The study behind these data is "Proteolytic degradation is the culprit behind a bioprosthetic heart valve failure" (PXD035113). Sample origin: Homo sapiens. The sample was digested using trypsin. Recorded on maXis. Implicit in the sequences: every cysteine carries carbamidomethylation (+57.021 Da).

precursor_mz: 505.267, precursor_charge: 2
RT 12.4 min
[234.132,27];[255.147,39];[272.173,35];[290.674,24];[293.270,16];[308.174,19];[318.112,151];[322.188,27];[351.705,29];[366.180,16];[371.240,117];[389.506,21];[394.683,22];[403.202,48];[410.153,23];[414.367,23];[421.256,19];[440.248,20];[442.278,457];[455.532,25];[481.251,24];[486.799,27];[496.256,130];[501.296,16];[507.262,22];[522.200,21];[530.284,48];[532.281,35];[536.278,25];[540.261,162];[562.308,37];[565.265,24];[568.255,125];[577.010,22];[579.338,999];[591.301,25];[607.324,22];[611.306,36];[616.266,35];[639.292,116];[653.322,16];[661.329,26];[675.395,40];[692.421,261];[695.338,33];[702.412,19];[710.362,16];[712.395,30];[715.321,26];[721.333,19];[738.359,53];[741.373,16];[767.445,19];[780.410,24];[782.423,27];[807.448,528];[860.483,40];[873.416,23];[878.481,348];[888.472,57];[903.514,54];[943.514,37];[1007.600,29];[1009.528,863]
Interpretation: MADLHAVPR
Confidence: 0.99
Other possibilities: none in contention
Modifications: none
Calculated monoisotopic mass: 1008.5175 Da
Explained intensity: 80%
Bonds covered: 7 of 8
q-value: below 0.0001
Protein: Dihydropyrimidinase-related protein 3 (DPYSL3, Q14195)
Neutral mass: 1008.519 Da
Order taken from the database: P8-R9
Assignments:
m/z 255.147: y2-NH3
m/z 272.173: y2
m/z 308.174: int(HAV)
m/z 318.112: b3
m/z 322.188: int(LHA)
m/z 366.180: int(DLH)
m/z 371.240: y3
m/z 421.256: int(LHAV)
m/z 442.278: y4
m/z 496.256: prec-H2O^2+
m/z 540.261: a5
m/z 562.308: y5-NH3
m/z 568.255: b5
m/z 579.338: y5
m/z 639.292: b6
m/z 675.395: y6-NH3
m/z 692.421: y6
m/z 710.362: a7
m/z 738.359: b7
m/z 807.448: y7
m/z 878.481: y8
m/z 1009.528: prec